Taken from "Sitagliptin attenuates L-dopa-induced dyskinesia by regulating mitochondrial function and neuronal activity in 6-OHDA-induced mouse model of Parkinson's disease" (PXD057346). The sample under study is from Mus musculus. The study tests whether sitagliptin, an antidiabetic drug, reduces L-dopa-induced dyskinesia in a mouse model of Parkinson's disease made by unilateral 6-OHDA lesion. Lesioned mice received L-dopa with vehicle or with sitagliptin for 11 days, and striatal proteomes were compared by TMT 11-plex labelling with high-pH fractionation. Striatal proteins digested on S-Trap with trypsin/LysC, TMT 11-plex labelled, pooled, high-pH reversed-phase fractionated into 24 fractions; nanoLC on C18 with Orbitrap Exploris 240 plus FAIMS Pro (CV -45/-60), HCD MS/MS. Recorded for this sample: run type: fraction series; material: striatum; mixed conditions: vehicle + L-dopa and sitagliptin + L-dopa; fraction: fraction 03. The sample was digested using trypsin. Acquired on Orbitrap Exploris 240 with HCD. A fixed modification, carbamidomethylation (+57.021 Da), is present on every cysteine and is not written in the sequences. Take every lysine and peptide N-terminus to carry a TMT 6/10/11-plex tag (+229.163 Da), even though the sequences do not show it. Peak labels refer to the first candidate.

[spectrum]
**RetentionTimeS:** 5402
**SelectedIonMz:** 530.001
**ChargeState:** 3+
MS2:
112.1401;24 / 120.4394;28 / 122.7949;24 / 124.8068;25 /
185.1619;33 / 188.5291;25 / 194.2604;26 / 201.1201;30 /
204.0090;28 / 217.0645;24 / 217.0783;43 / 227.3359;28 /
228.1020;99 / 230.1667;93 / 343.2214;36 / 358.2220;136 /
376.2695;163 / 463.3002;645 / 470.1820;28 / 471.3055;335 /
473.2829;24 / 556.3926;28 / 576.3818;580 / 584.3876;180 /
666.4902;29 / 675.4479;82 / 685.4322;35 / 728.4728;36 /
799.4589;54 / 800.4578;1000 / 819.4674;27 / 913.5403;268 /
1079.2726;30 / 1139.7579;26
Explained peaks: 800.4578 -> b5, 463.3002 -> y2, 576.3818 -> y3, 471.3055 -> b2, 913.5403 -> b6, 584.3876 -> b3, 376.2695 -> y1, 358.2220 -> b1, 230.1667 -> tag ion, 675.4479 -> y4, 217.0783 -> TD internal, 685.4322 -> b4, 201.1201 -> IS internal, 556.3926 -> a3
Top hit: QLITDLVISK (very strong)
PTMs: only the fixed ones
Backbone bonds with an ion: 9 of 9
Protein match: Synapsin-2 (Syn2, Q64332)
Residues: 405-414
Taxon: Mus musculus
Neutral mass: 1586.981 Da
Stretches of unproven order: none